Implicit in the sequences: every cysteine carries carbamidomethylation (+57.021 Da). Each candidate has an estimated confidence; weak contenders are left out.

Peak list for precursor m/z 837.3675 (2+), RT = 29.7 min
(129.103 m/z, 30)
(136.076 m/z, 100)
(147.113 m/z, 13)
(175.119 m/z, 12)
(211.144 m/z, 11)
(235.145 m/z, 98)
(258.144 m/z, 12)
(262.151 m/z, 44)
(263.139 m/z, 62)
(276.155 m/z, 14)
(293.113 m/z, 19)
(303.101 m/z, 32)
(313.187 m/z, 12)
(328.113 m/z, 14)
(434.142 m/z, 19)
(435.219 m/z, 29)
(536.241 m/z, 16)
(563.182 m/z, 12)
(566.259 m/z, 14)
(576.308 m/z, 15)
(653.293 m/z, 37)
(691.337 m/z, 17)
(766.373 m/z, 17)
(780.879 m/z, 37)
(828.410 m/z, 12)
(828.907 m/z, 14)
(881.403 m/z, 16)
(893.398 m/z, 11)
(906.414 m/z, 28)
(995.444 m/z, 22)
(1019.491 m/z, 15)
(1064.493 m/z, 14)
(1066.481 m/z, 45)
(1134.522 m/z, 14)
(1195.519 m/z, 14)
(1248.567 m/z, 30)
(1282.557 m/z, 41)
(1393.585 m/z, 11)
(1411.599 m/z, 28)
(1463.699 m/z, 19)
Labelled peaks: 147.113 (y1) | 435.219 (y4) | 566.259 (y5) | 653.293 (y6) | 766.373 (y7) | 881.403 (y8) | 995.444 (y9) | 1066.481 (y10) | 1195.519 (y11) | 1282.557 (y12) | 1411.599 (y13) | 263.139 (b2) | 129.103 (y1-H2O) | 1393.585 (y13-H2O) | 235.145 (a2) | 293.113 (int. YE) | 136.076 (Imm-Y)
Shortlist:
#1 VYESEANDLSMSSNK | 0.90
PTMs: none | Chemical formula: C68H108N18O29S | Theoretical neutral mass: 1672.7250 Da | Precursor error: -2.7 ppm | Bonds covered: 11 of 14 | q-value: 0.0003 | Residues whose order the peaks leave open: V1-Y2, S12-N14

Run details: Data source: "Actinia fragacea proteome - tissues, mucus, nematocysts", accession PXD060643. Sample species: Actinia fragacea. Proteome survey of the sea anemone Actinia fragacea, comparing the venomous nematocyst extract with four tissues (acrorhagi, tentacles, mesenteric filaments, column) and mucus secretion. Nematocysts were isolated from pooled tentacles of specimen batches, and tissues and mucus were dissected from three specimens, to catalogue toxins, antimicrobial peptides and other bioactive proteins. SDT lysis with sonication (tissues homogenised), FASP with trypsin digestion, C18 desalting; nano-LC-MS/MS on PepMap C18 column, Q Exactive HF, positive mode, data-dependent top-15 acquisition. Cleavage enzyme: trypsin. Mass spectrometer: Q Exactive HF. Fragmentation method: HCD.